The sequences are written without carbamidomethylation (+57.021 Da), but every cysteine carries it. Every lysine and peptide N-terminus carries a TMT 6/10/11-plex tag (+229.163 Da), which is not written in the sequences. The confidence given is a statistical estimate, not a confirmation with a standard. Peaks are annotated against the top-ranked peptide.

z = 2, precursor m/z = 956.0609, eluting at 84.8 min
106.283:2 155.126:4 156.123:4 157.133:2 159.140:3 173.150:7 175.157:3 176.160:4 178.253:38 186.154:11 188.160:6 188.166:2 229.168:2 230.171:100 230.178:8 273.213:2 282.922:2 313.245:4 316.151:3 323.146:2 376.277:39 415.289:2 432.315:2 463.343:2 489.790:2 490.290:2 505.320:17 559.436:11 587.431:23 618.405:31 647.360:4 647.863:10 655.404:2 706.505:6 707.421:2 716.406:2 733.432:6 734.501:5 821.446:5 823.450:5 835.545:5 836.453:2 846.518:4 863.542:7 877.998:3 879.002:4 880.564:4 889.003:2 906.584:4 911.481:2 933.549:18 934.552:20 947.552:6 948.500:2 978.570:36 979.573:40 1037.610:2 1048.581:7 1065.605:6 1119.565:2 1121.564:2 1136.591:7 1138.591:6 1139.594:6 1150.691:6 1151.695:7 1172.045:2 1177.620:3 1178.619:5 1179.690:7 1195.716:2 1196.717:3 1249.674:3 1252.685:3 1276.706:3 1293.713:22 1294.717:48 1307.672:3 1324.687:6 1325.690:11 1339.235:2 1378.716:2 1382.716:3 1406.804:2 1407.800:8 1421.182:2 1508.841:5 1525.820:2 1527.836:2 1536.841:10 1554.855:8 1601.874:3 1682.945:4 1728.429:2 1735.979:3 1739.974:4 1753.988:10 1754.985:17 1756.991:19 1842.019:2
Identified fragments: 230.171 -> intact tag, 979.573 -> b4 isotope, 376.277 -> y1, 978.570 -> b4, 618.405 -> y3, 587.431 -> b1, 1293.713 -> b7, 934.552 -> y6 isotope, 933.549 -> y6, 505.320 -> y2, 559.436 -> a1, 1048.581 -> y7, 863.542 -> b3, 706.505 -> a2, 1065.605 -> b5, 947.552 -> p-NH3 2+, 733.432 -> y4, 1324.687 -> y9, 835.545 -> a3, 734.501 -> b2, 846.518 -> y5, 647.360 -> b7 2+, 1177.620 -> y8, 1307.672 -> y9-NH3, 316.151 -> DSL internal, 1037.610 -> a5, 1406.804 -> b8, 716.406 -> y4-NH3
Peptide candidates:
1. KFEDSLDLEK (99%)
Mods: only the fixed ones | Chemical formula: C78[13C]12H146N15[15N]3O26 | Calculated monoisotopic mass: 1910.0969 Da | Mass error: +5.4 ppm | Explained intensity: 52% | Bond coverage: 9 of 9 | Protein match: Ig domain protein group 2 domain protein (Dhaf_4476, B8FWI0) | Organism: Desulfitobacterium hafniense | Measured neutral mass: 1910.107 Da

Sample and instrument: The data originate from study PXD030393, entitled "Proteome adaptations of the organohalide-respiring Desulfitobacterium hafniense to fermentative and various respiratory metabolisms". Taxonomy: Desulfitobacterium hafniense DCB-2. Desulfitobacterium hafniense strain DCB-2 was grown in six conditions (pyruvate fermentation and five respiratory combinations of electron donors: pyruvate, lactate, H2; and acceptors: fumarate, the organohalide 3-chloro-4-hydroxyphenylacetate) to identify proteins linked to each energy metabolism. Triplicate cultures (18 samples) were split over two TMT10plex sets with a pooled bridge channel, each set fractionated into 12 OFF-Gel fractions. Sample details: strain: DCB-2; material: cells; extract: OFF-Gel peptide fraction; fraction: 02. Digestion enzyme: trypsin. Fragmentation was carried out by HCD, with Orbitrap Fusion Lumos as the instrument.